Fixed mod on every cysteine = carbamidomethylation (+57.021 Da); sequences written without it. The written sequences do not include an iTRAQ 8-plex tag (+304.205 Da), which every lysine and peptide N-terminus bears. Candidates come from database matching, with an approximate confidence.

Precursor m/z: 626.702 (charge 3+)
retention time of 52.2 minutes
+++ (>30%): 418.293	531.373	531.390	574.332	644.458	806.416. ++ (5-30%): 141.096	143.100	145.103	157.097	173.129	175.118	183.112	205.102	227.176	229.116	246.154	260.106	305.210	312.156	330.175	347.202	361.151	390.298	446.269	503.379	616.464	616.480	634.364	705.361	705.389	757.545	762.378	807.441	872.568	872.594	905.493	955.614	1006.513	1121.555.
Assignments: 175.118 -> y1, 246.154 -> y2, 347.202 -> y3, 446.269 -> y4, 574.332 -> y5, 705.361 -> y6, 806.416 -> y7, 905.493 -> y8, 1121.555 -> y10, 418.293 -> b1, 531.373 -> b2, 644.458 -> b3, 757.545 -> b4, 872.568 -> b5, 330.175 -> y3-NH3, 955.614 -> b6-H2O, 390.298 -> a1, 503.379 -> a2, 616.464 -> a3, 227.176 -> LL internal, 229.116 -> LD internal, 260.106 -> MQ internal, 361.151 -> TMQ internal, 305.210 -> intact tag
Sequence: LLLLDTVTMQVTAR
Confidence in the match: 0.99
Modified residues: only the fixed ones | Chemical formula: C76[13C]7H148N21[15N]O24S | Monoisotopic mass: 1877.0963 Da | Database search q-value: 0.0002 | Protein: Coatomer subunit gamma-1 (Copg1, Q9QZE5) | Taxon: Mus musculus

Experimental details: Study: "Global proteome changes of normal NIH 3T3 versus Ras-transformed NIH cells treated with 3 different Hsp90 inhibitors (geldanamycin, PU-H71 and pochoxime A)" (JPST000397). The sample material stems from Mus musculus. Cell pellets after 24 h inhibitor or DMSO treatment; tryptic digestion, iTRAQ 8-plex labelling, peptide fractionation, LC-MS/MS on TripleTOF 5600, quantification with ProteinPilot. Conditions of this sample: material: cultured fibroblast cells; time: 24 h treatment; medium: DMEM with 10% fetal bovine serum; mixed in run: normal NIH-3T3 and Ras-transformed NIH-3T3 cells treated with vehicle (DMSO), geldanamycin, PU-H71 or pochoxime A. Digestion was done with trypsin. MS instrument: TripleTOF 5600.